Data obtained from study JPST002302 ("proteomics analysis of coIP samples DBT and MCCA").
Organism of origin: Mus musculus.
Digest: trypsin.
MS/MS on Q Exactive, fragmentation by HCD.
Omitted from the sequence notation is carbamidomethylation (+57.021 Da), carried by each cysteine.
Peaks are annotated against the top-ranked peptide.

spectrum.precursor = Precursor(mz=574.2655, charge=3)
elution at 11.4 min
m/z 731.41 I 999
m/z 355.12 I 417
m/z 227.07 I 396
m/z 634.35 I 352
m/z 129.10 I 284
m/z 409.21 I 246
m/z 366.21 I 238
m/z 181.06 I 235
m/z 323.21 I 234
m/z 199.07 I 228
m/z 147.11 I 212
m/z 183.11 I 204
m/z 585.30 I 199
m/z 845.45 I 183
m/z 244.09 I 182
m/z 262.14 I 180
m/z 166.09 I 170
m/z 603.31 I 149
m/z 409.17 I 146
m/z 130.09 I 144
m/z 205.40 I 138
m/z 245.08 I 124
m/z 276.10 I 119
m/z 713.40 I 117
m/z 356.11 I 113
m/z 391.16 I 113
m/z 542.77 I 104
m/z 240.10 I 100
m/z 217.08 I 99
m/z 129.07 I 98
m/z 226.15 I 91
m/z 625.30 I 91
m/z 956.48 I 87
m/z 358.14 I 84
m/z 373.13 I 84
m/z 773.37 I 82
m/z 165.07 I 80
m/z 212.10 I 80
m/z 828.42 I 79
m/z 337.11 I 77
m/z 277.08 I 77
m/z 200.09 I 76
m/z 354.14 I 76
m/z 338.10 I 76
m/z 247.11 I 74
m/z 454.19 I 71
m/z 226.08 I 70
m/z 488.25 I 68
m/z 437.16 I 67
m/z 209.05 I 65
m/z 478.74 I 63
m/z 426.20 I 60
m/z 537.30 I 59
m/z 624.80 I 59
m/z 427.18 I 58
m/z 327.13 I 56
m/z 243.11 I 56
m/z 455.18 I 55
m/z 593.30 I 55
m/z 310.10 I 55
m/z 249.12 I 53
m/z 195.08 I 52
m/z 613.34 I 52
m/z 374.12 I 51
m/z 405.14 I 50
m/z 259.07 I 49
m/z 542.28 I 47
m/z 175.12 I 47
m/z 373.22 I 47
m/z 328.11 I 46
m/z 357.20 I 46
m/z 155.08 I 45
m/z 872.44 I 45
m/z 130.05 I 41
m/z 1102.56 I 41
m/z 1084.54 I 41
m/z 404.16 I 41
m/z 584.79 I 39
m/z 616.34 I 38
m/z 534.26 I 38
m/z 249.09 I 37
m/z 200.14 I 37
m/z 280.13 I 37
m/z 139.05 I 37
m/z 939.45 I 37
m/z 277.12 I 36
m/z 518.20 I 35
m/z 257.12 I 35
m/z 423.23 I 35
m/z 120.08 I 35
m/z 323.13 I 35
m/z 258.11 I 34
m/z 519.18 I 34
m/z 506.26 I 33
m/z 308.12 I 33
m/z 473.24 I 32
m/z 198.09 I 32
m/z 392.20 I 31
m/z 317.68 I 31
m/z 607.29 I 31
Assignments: 147.11 [y1], 262.14 [y2], 409.21 [y3], 537.30 [y4], 634.35 [y5], 317.68 [y5 2+], 731.41 [y6], 366.21 [y6 2+], 845.45 [y7], 423.23 [y7 2+], 1102.56 [y9], 625.30 [y10 2+], 245.08 [b2], 373.13 [b3], 129.10 [y1-H2O], 130.09 [y1-NH3], 616.34 [y5-H2O], 713.40 [y6-H2O], 357.20 [y6-H2O 2+], 828.42 [y7-NH3], 956.48 [y8-NH3], 478.74 [y8-NH3 2+], 1084.54 [y9-H2O], 542.77 [y9-H2O 2+], 593.30 [y10-CH4SO 2+], 227.07 [b2-H2O], 355.12 [b3-H2O], 356.11 [b3-NH3], 454.19 [b4-H2O], 455.18 [b4-NH3], 217.08 [a2], 212.10 [internal-NP], 226.15 [internal-PK], 243.11 [internal-QN], 244.09 [internal-DQ], 247.11 [internal-VM[+15.9949]], 249.09 [internal-M[+15.9949]Q[+0.9840]-CO], 258.11 [internal-Q[+0.9840]Q], 277.08 [internal-M[+15.9949]Q[+0.9840]], 323.21 [internal-PPK], 373.22 [internal-PKF], 405.14 [internal-M[+15.9949]Q[+0.9840]Q], 488.25 [internal-PKFD], 519.18 [internal-M[+15.9949]Q[+0.9840]QN], 585.30 [internal-PPKFD], 120.08 [Imm-F]
Candidates, best first:
1. EDQVM[+15.9949]Q[+0.9840]QNPPKFDK 70%
2. EDQVM[+15.9949]QQ[+0.9840]NPPKFDK 25%
Observed mass: 1719.775 Da